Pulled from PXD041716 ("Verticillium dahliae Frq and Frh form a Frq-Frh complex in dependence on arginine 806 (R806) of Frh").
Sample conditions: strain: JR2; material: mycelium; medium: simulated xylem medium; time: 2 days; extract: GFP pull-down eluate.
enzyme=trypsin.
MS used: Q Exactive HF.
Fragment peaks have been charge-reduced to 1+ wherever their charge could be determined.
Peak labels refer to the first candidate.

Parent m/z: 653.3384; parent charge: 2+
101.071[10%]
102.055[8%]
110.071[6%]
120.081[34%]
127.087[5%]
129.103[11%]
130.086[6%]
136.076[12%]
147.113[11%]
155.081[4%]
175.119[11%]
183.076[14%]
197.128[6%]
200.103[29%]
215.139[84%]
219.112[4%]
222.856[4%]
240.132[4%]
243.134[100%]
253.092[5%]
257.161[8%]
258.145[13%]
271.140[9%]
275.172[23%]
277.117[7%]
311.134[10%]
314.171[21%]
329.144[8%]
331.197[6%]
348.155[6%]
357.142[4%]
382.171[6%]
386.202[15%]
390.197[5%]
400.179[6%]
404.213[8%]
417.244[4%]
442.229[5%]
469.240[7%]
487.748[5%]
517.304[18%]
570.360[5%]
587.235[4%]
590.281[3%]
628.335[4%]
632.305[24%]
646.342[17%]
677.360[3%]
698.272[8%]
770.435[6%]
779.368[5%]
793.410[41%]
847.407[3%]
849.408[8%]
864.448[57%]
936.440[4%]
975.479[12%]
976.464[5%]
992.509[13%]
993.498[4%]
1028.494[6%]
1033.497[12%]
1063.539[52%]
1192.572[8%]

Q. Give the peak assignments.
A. 101.071 [imm. Q] | 102.055 [imm. E] | 120.081 [imm. F] | 129.103 [y1-H2O] | 130.086 [y1-NH3] | 147.113 [y1] | 200.103 [internal AQ] | 215.139 [a2] | 219.112 [internal AF] | 243.134 [b2] | 257.161 [y2-H2O] | 258.145 [y2-NH3] | 271.140 [internal AQA] | 275.172 [y2] | 277.117 [internal FE] | 311.134 [internal EAQ-H2O] | 314.171 [b3] | 329.144 [internal EAQ] | 348.155 [internal AFE] | 386.202 [y3-H2O] | 404.213 [y3] | 442.229 [b4] | 487.748 [y8-H2O(2+)] | 517.304 [y4] | 628.335 [y5-H2O] | 646.342 [y5] | 793.410 [y6] | 864.448 [y7] | 975.479 [y8-NH3] | 992.509 [y8] | 1063.539 [y9] | 1192.572 [y10]

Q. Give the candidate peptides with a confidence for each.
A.
1. LEAQAFELEQK [very high]

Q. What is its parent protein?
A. ATP synthase subunit 4 (BJF96_g2123, A0A2J8DAR9), residues 166 to 176.

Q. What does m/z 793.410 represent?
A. m/z 793.410, ion y6, the last 6 residues (FELEQK), charge 1+.

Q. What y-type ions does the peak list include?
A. y1, y2, y3, y4, y5, y6, y7, y8, y9 and y10.